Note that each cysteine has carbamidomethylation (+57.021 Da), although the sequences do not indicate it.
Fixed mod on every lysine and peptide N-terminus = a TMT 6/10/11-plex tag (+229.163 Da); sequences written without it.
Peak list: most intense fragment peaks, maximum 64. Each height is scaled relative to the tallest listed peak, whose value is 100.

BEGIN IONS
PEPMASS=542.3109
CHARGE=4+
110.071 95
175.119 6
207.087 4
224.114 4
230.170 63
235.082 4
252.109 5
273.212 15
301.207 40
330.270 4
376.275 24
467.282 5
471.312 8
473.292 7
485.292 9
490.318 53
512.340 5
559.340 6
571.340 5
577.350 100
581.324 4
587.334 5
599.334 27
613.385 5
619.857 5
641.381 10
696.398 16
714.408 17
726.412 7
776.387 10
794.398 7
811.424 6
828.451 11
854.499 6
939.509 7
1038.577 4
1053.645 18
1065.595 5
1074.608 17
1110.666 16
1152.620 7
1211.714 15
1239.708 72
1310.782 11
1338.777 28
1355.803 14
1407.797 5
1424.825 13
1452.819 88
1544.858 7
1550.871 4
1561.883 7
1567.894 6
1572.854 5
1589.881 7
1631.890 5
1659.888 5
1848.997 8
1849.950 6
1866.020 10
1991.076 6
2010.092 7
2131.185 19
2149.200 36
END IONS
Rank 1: APSNPKGEVNHSNK
Chance of being right: 0.99
Could also be: none
Mods: only the fixed ones
Chemical formula: C85[13C]12H159N24[15N]3O28
Mass error: -0.8 ppm
Bond coverage: 11 of 13
From protein: Clumping factor B (clfB, Q99R07)
Organism: Staphylococcus aureus
Measured neutral mass: 2165.214 Da
Assigned peaks:
110.071 → Imm-H
224.114 → int NH-CO
230.170 → cleaved tag
252.109 → int NH
273.212 → a1
301.207 → b1
376.275 → y1
467.282 → b3-H2O
473.292 → y2-NH3
485.292 → b3
490.318 → y2
512.340 → int PKG
559.340 → y3-H2O
571.340 → a4
577.350 → y3
581.324 → b4-H2O
599.334 → b4
641.381 → int PKGE
696.398 → y4-H2O
714.408 → y4
811.424 → y5-NH3
828.451 → y5
1053.645 → b6
1110.666 → b7
1211.714 → a8
1239.708 → b8
1310.782 → a9
1338.777 → b9
1424.825 → a10
1452.819 → b10
1550.871 → y10-NH3
1561.883 → a11
1567.894 → y10
1572.854 → b11-NH3
1589.881 → b11
1659.888 → b12-NH3
1848.997 → y13-NH3
1866.020 → y13

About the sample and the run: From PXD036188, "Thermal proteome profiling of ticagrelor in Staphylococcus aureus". organism=Staphylococcus aureus. Recorded for this sample: tmt mix: ticagrelor doses and temperatures (2D thermal proteome profiling). The proteins were cleaved with trypsin. Acquisition was done on Q Exactive.